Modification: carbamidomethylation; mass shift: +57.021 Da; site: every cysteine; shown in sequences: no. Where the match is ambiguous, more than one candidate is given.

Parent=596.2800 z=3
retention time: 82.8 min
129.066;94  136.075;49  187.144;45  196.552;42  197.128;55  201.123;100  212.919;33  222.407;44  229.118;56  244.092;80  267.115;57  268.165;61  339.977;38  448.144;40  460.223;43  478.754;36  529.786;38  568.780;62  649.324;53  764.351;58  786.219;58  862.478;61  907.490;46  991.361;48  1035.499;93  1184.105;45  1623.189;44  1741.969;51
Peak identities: 129.066 = b2, 136.075 = imm. Y, 244.092 = b3, 568.780 = y9²⁺, 649.324 = y4, 764.351 = y5, 1035.499 = y8
Sequence: GADIMYTGTIDCWRK
Confidence in the match: strong
PTMs: only the fixed ones | Molecular formula: C77H119N21O24S2 | Calculated mass: 1785.8178 Da | Mass error: +0.2 ppm | Cleavages seen: 6 of 14 | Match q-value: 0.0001 | Measured neutral mass: 1785.818 Da

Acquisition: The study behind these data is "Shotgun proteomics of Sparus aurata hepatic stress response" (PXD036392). Species sampled: Sparus aurata. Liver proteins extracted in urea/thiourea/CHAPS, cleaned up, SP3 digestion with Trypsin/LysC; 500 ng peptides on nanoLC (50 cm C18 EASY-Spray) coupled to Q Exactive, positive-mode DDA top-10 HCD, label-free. Sample conditions: material: liver; trial: net handling; time: 45 days. The proteins had been digested by trypsin. The spectra were recorded on Q Exactive.